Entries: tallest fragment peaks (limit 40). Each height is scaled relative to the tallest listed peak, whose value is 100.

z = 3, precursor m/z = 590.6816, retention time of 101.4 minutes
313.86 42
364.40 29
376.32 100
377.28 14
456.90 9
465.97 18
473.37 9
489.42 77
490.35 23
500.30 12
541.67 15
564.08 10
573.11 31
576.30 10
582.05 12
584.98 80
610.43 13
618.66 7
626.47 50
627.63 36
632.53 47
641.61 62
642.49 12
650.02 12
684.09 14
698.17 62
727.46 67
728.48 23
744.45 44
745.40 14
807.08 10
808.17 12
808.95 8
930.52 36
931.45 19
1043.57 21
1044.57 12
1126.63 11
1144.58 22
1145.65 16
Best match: (+229.16)-LEASNWLTHIK(+229.16)
Reliability: 0.99
Modifications: a TMT 6/10/11-plex tag on the N-terminus and a TMT 6/10/11-plex tag on K11
Formula: C76[13C]8H134N18[15N]2O21
Share of listed intensity explained: 82%
Bonds covered: 7 of 10
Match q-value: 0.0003
Protein: Myotubularin-related protein 9 (MTMR9, Q96QG7)
Organism: Homo sapiens
Peak labels:
* 376.32 = y(1) +K(+229.16)
* 489.42 = y(2) +I
* 626.47 = y(3) +H
* 313.86 = y(3)(2+)
* 727.46 = y(4) +T
* 650.02 = y(9)(2+)
* 744.45 = b(5)
* 930.52 = b(6) +W
* 465.97 = b(6)(2+)
* 1043.57 = b(7) +L
* 1144.58 = b(8) +T
* 573.11 = b(8)(2+)
* 641.61 = b(9)(2+) +H
* 698.17 = b(10)(2+) +I
* 456.90 = b(6)-H2O(2+)
* 1126.63 = b(8)-H2O
* 564.08 = b(8)-H2O(2+)
* 632.53 = b(9)-H2O(2+)
* 584.98 = parent-H2O(3+)
* 377.28 = y(1) M+1
* 490.35 = y(2) M+1
* 728.48 = y(4) M+1
* 745.40 = b(5) M+1
* 931.45 = b(6) M+1
* 1044.57 = b(7) M+1
* 1145.65 = b(8) M+1

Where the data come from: Sampled organism(s): Homo sapiens. Conditions of this sample: fraction: 2. Protein cleavage by trypsin. Fragmentation: CID; instrument: Orbitrap Fusion Lumos. Fragment masses are of low resolution, good to about 0.5 m/z.